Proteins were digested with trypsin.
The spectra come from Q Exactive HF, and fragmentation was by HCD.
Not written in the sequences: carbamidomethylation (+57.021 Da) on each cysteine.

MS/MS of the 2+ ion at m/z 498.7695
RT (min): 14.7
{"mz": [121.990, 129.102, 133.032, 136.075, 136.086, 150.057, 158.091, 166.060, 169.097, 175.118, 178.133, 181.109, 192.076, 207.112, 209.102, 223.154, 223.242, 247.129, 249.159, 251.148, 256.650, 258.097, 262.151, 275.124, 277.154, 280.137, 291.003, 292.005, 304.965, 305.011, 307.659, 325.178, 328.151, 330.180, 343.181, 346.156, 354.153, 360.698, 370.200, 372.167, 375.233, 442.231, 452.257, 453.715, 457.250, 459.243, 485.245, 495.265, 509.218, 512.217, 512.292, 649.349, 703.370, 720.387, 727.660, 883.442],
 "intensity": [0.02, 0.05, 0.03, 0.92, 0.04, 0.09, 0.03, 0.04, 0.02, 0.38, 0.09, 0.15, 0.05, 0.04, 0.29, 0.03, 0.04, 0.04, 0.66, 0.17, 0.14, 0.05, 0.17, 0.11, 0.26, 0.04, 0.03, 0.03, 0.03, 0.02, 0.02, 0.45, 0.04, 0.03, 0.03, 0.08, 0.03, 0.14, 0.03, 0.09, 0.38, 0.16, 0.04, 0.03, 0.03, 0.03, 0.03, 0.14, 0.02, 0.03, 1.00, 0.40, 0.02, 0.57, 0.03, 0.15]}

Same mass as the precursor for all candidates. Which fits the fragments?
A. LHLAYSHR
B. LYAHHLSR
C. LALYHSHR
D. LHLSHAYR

Pick B, LYAHHLSR.

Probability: 0.99
Identified fragments: 136.075 = immonium Y, 158.091 = y1-NH3, 175.118 = y1, 181.109 = int(AH-CO), 209.102 = int(AH), 223.154 = int(HL-CO), 247.129 = int(HH-CO), 249.159 = a2, 251.148 = int(HL), 256.650 = y4^2, 262.151 = y2, 275.124 = int(HH), 277.154 = b2, 325.178 = y5^2, 330.180 = b3-H2O, 360.698 = y6^2, 372.167 = int(YAH), 375.233 = y3, 442.231 = y7^2, 459.243 = int(AHHL), 485.245 = b4, 495.265 = y4-NH3, 512.292 = y4, 649.349 = y5, 720.387 = y6, 883.442 = y7